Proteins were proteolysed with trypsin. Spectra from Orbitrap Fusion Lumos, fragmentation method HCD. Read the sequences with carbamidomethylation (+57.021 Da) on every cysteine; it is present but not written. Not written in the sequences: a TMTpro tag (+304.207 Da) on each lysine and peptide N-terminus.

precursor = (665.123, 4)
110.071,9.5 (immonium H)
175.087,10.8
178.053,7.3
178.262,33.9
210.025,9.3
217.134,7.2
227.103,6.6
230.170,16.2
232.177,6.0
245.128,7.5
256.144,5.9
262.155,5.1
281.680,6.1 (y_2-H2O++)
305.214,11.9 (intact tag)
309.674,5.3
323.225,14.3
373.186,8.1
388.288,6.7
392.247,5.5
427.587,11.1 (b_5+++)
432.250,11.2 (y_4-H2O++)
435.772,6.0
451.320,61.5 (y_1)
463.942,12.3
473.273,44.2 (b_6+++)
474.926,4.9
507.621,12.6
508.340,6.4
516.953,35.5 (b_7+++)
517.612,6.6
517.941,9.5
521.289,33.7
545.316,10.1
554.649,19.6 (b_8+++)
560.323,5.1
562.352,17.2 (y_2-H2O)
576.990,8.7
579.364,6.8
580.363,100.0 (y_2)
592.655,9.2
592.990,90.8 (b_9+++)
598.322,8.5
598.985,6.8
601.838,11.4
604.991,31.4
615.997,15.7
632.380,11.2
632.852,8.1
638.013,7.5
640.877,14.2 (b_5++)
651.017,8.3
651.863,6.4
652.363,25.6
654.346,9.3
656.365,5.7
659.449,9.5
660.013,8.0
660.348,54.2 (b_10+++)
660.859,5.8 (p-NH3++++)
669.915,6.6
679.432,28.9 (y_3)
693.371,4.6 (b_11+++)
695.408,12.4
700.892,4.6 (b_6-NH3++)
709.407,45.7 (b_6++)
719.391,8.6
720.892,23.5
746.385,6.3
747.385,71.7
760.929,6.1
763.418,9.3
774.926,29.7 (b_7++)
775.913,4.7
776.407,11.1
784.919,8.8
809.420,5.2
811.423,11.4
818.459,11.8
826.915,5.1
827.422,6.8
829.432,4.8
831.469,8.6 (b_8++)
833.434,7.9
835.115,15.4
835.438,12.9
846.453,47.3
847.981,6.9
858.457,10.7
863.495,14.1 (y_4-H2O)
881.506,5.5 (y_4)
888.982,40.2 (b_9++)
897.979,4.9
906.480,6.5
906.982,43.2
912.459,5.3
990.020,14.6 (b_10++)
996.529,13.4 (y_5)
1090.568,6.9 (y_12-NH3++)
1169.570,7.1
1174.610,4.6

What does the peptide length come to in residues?
Residue count: 13.

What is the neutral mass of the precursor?
2656.463 Da, obtained as 4 × (m/z − 1.00728).

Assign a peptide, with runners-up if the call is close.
{"RKEEEHMIDW(+15.99)VEK": 0.90}